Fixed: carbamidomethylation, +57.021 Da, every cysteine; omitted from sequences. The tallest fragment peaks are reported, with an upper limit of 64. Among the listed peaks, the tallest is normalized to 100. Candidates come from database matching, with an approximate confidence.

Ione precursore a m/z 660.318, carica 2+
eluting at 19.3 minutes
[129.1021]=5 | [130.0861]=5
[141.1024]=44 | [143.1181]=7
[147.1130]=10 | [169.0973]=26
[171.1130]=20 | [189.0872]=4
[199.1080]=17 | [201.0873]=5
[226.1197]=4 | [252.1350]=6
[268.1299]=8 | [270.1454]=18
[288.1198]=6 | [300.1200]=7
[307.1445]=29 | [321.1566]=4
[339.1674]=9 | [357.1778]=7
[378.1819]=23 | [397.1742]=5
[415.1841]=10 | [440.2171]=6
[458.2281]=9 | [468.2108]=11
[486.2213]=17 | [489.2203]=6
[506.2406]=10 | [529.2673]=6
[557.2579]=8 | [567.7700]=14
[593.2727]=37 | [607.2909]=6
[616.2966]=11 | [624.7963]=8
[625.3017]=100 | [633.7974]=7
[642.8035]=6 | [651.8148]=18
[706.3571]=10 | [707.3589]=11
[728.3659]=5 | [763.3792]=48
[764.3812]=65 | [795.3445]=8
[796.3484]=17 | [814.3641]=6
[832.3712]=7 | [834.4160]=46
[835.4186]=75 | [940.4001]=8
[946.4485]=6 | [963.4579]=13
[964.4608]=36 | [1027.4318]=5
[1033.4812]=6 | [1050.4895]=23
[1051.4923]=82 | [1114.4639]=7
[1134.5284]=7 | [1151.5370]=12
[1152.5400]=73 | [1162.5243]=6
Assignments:
mz,ion
763.3792,y7
834.4160,y8
141.1024,a2
593.2727,y5
307.1445,y2
169.0973,b2
1050.4895,y10
378.1819,y3
171.1130,int(GL)
270.1454,b3
486.2213,b5
199.1080,int(PT)
963.4579,y9
1151.5370,y11
468.2108,b5-18
506.2406,y4
147.1130,y1
706.3571,y6
415.1841,int(PTSE)
339.1674,b4-18
458.2281,a5
557.2579,b6
624.7963,y12^2
143.1181,int(GL-28)
357.1778,b4
252.1350,b3-18
288.1198,int(SEA)
129.1021,y1-18
130.0861,y1-17
201.0873,int(EA)
189.0872,int(TS)
ID: APTSEAGLSQACK
Certainty: 99%
PTMs: only the fixed ones | Formula: C53H90N16O21S | Theoretical neutral mass: 1318.6187 Da | Backbone bonds with an ion: 12 of 12 | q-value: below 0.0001 | Organism: Pisum sativum | Residues whose order the peaks leave open: none

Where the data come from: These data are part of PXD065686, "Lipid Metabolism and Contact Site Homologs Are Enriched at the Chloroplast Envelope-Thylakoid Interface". Sample source (organism): Lathyrus oleraceus. Experimental condition: material: chloroplast membrane fraction; extract: sucrose gradient membrane fraction, in-gel tryptic digest. Proteolysis was carried out with trypsin. Measurements were performed with Orbitrap Eclipse as the instrument.